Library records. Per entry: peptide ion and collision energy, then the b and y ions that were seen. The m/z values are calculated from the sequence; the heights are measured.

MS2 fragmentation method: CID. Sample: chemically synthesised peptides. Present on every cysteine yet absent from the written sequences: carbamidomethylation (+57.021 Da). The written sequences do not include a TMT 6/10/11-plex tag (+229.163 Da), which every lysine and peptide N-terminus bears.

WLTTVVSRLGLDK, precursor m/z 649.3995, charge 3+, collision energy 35
376.28 52 y1
387.75 3 y5^2
416.25 16 b1
465.80 1 y6^2
491.30 11 y2
529.33 9 b2
586.85 17 b8^2
604.39 8 y3
608.38 7 y9^2
630.38 28 b3
643.40 9 b9^2
658.91 4 y10^2
661.41 19 y4
671.91 6 b10^2
709.43 27 y11^2
728.45 9 b11^2
731.43 7 b4
765.97 39 y12^2
774.49 20 y5
785.96 100 b12^2
830.50 13 b5
929.57 9 b6
930.59 6 y6
1016.60 2 b7
1017.63 3 y7
1342.80 1 b10

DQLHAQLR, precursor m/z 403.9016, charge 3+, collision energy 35
175.12 6 y1
208.63 1 y3^2
288.20 6 y2
312.68 47 y5^2
345.20 31 b1
362.20 63 b4^2
369.22 4 y6^2
397.72 32 b5^2
416.26 22 y3
433.25 12 y7^2
461.75 20 b6^2
473.26 30 b2
487.30 100 y4
518.29 10 b7^2
586.34 70 b3
624.36 26 y5

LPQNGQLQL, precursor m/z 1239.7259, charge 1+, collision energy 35
568.37 4 b3
672.37 2 y6
682.41 7 b4
739.43 4 b5
867.49 25 b6
897.48 100 y8
980.57 30 b7
1108.63 47 b8